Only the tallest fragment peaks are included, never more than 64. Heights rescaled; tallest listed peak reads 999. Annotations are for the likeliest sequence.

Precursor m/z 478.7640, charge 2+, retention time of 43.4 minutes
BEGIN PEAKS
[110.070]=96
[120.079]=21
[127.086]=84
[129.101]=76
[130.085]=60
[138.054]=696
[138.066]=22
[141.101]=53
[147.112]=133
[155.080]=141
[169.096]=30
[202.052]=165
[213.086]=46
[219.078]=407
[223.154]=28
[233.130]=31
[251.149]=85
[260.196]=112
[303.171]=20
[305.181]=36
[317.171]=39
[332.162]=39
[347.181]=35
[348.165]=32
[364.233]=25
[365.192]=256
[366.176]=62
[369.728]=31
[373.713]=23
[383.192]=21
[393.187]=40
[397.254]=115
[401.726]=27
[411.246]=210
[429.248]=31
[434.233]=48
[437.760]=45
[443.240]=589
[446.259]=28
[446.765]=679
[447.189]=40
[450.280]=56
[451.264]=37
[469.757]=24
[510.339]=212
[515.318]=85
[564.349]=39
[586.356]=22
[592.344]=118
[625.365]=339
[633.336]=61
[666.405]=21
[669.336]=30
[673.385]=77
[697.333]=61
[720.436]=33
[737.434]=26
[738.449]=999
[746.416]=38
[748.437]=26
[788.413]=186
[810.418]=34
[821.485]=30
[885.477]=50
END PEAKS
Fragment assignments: {"y(1) +K": 147.112, "y(2) +L": 260.196, "y(3) +H": 397.254, "y(4) +L": 510.339, "y(5) +D": 625.365, "y(6) +L": 738.449, "y(6)^2": 369.728, "y(7) +M[Oxidation]": 885.477, "y(7)^2": 443.240, "b(2) +AM[Oxidation]": 219.078, "b(3) +L": 332.162, "b(4) +D": 447.189, "b(6) +LH": 697.333, "b(7) +L": 810.418, "y(1)-H2O": 129.101, "y(1)-NH3": 130.085, "y(6)-H2O": 720.436, "y(7)-CH4SO": 821.485, "y(7)-CH4SO^2": 411.246, "y(7)-H2O^2": 434.233, "b(2)-CH4SO": 155.080, "b(4)-CH4SO": 383.192, "b(6)-CH4SO": 633.336, "b(7)-CH4SO": 746.416, "a(6)": 669.336, "prec-CH4SO^2": 446.765, "prec-H2O^2": 469.757, "internal LH-CO": 223.154, "internal LH": 251.149, "internal LHL": 364.233, "internal DLH": 366.176, "imm H": 110.070}
Match: AM[Oxidation]LDLHLK
Confidence: 99%
Modified residues: oxidation on M2; Precursor error: -2.8 ppm; Share of listed intensity explained: 67%; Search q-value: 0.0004; Observed mass: 955.513 Da

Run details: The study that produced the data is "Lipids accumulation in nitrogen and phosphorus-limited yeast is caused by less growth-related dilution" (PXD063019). The study's record names Yarrowia lipolytica and Rhodotorula toruloides. Recorded for this sample: strain: IFO0880; material: cells; method: label-free data-dependent acquisition, Orbitrap Fusion Lumos. The protease here was trypsin. Fragmentation used: HCD.